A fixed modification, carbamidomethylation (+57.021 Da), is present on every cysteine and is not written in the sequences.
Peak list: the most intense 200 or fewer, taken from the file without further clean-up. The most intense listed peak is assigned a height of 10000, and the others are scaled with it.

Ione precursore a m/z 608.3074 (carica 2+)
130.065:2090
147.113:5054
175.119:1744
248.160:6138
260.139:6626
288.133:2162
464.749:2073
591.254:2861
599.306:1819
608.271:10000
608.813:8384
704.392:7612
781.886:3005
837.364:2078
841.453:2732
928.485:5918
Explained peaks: y1 +K = 147.113; y2 +T = 248.160; y7 = 704.392; y8 +H = 841.453; y9 +S = 928.485; y9++ = 464.749; b2 +TW = 288.133; b8-H2O = 837.364; a2 = 260.139; prec-H2O++ = 599.306
What it could be:
- TWSHGGQTLTK - 0.99
Mods: none | Formula: C53H82N16O17 | Theoretical neutral mass: 1214.6044 Da | Precursor error: -3.4 ppm | Share of listed intensity explained: 60% | Cleavages seen: 5 of 10 | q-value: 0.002 | From protein: ER membrane protein complex subunit 10 (KK1_018776, A0A151TAX9) | Residues: 97-107 | Stretches of unproven order: T1-W2, G5-L9

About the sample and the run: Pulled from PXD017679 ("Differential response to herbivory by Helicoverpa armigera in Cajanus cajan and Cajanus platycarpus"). Taxon: Cajanus cajan. Recorded for this sample: material: leaf. The digestion used trypsin. Spectra were acquired on Q Exactive HF.